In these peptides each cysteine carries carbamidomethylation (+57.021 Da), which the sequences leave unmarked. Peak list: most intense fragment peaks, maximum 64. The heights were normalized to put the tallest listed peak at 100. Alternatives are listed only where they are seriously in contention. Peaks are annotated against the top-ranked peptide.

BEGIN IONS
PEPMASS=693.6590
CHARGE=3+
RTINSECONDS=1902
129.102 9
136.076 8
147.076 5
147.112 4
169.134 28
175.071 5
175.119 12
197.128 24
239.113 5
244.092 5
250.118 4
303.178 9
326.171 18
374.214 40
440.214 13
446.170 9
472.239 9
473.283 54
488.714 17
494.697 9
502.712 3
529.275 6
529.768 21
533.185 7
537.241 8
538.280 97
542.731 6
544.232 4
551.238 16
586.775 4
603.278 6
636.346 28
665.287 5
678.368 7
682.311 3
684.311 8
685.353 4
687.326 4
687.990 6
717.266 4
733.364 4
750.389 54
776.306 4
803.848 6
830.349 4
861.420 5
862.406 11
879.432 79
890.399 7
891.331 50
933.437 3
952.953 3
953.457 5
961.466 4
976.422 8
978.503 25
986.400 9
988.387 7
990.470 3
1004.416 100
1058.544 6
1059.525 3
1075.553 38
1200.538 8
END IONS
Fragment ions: 136.076 = immonium Y | 147.076 = a(2) | 169.134 = internal PV-CO | 175.071 = b(2) | 175.119 = y(1) | 197.128 = internal PV | 244.092 = internal DQ | 303.178 = y(2) | 326.171 = internal DIP | 374.214 = y(3) | 440.214 = internal PVEN | 446.170 = b(8)^2 | 472.239 = internal KDDI | 473.283 = y(4) | 502.712 = b(9)^2 | 529.275 = y(9)-H2O^2 | 529.768 = y(9)-NH3^2 | 533.185 = b(5) | 538.280 = y(9)^2 | 542.731 = b(10)-NH3^2 | 551.238 = b(10)^2 | 603.278 = internal PVENY | 636.346 = y(5) | 665.287 = b(12)^2 | 687.990 = precursor-NH3^3 | 733.364 = y(6)-NH3 | 750.389 = y(6) | 776.306 = b(7) | 803.848 = b(14)^2 | 861.420 = y(7)-H2O | 862.406 = y(7)-NH3 | 879.432 = y(7) | 891.331 = b(8) | 952.953 = y(16)^2 | 953.457 = y(16)^2+i | 961.466 = y(8)-NH3 | 976.422 = a(9) | 978.503 = y(8) | 986.400 = b(9)-H2O | 1004.416 = b(9) | 1075.553 = y(9) | 1200.538 = b(11)
Match: SSDDQKDDIPVENYVAQR
Reliability: almost certain, 99%
Modifications: none | Elemental formula: C86H135N25O35 | Calculated mass: 2077.9552 Da | Share of listed intensity explained: 87% | Backbone bonds with an ion: 13 of 17 | Precursor neutral mass: 2077.955 Da | Residues whose order the peaks leave open: D3-Q5, K6-D7

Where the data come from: Sample conditions: run type: standard. Ions fragmented via HCD. Sample: chemically synthesised peptides.